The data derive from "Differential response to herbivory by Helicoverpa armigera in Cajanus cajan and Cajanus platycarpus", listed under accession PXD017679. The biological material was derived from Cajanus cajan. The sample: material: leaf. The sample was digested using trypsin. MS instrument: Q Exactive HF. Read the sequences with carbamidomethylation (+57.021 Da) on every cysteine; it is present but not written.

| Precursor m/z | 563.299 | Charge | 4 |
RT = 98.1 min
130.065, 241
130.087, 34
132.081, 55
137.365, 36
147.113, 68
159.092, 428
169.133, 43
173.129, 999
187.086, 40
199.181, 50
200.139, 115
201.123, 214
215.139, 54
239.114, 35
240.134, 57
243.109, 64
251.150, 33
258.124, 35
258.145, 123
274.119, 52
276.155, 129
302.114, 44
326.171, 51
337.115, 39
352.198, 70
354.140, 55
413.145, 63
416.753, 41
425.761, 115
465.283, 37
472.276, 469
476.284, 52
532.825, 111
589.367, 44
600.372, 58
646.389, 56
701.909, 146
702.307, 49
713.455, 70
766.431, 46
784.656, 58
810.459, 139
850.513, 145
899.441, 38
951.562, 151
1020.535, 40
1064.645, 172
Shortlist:
1. SLEDWAEQNILTHLKPVEK (0.99)
Share of listed intensity explained: 82%; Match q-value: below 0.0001; Source protein: Acyl-[acyl-carrier-protein] desaturase (KK1_043936, A0A151QXP9); Taxon: Cajanus cajan; Order not fixed by the main ion series: S1-L2, E3-W5, E7-Q8, P16-V17
Ion assignments: y1-NH3 (130.09); y1 (147.11); immonium W (159.09); a2 (173.13); b2 (201.12); int(LT) (215.14); int(TH) (239.11); int(QN) (243.11); int(HL) (251.15); int(WA) (258.12); y2-H2O (258.15); int(DW-CO) (274.12); y2 (276.16); int(DW) (302.11); int(PVE) (326.17); int(LTH) (352.20); y7-H2O 2+ (416.75); y7 2+ (425.76); int(ILTH) (465.28); y4 (472.28); y8 2+ (476.28); y9 2+ (532.83); y10 2+ (589.37); y5 (600.37); y11 2+ (646.39); y12-NH3 2+ (701.91); b6 (702.31); y6 (713.46); y13-NH3 2+ (766.43); y14 2+ (810.46); y7 (850.51); y8 (951.56); y9 (1064.65)